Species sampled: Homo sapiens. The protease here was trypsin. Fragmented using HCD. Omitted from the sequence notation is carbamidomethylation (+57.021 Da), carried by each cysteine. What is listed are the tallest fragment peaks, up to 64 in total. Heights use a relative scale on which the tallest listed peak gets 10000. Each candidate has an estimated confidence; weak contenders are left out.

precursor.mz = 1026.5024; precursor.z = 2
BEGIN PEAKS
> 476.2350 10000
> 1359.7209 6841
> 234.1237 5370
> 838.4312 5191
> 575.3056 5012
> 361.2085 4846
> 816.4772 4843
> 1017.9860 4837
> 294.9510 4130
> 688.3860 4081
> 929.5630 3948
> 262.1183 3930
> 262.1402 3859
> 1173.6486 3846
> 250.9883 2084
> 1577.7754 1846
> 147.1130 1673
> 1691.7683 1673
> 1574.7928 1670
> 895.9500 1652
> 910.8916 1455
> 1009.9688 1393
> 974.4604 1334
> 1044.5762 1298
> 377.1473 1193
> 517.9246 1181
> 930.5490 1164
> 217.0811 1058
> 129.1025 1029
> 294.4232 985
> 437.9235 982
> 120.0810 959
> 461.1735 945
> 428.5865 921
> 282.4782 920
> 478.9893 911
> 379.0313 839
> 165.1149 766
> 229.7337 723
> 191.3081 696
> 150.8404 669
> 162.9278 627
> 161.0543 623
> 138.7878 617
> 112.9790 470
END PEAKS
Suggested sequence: NFDTSQWEDIKLVDVDK
Confidence in the match: 99%
Mods: none
Formula: C91H138N22O32
Error: +2.7 ppm
Explained intensity: 76%
Bonds covered: 14 of 16
Measured neutral mass: 2050.990 Da
Residues the ladder does not order: N1-F2, S5-Q6
Peak assignments: y1 at 147.1130, y2 at 262.1402, y3 at 361.2085, y4 at 476.2350, y5 at 575.3056, y6 at 688.3860, y7 at 816.4772, y8 at 929.5630, y9 at 1044.5762, y10 at 1173.6486, y11 at 1359.7209, y13 at 1574.7928, y14++ at 838.4312, b2 at 262.1183, b3 at 377.1473, b14 at 1691.7683, b15++ at 895.9500, y1-H2O at 129.1025, b4-NH3 at 461.1735, a2 at 234.1237, p-NH3++ at 1017.9860, int(DT) at 217.0811, imm(F) at 120.0810